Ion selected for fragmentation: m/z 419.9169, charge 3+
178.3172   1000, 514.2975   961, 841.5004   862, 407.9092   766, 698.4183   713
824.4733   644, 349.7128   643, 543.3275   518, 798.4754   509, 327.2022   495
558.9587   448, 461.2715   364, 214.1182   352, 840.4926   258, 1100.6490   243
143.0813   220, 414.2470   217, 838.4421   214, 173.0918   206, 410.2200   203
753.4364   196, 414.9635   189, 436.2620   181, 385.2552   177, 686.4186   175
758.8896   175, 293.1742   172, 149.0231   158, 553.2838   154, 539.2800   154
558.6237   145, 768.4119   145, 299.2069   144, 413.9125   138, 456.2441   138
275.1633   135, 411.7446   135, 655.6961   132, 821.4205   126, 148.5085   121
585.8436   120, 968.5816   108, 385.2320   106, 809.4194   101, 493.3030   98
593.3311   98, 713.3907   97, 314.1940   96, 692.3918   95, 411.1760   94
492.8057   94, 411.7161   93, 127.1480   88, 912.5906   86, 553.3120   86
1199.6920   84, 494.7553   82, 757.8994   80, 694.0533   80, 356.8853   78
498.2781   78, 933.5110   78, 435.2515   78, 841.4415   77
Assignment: ATTLGKPIIMGR
Match confidence: near certain, 99%
Modifications: none
Share of listed intensity explained: 19%
Observed mass: 1256.729 Da
Fragment ions: {"436.2620": "y8++", "492.8057": "y9++", "543.3275": "y10++", "798.4754": "z7", "968.5816": "z9", "585.8436": "z11++", "173.0918": "b2", "461.2715": "c5", "686.4186": "c7", "912.5906": "c9", "1100.6490": "c11", "413.9125": "parent-H2O+++", "493.3030": "y9++ iso1"}
Another precursor seems to contribute: AAAIELPR [z=2] - b2 143.0813, b3 214.1182, b4 327.2022, y3 385.2552, b5 456.2441, y4 514.2975, y6 698.4183

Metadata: The study asks whether a non-polymerizing form of uromodulin that keeps the external hydrophobic patch (THP+EHP) exists in urine and serum. Uromodulin was immunoprecipitated from human urine (after removing polymerizing THP) or from serum and digested with trypsin or chymotrypsin to map its C terminus by LC-MS/MS with different fragmentation modes. Sample details: organism: Homo sapiens; method: Orbitrap Fusion Lumos, trypsin digest, EThcD. Protease used: trypsin. The method of fragmentation was EThcD.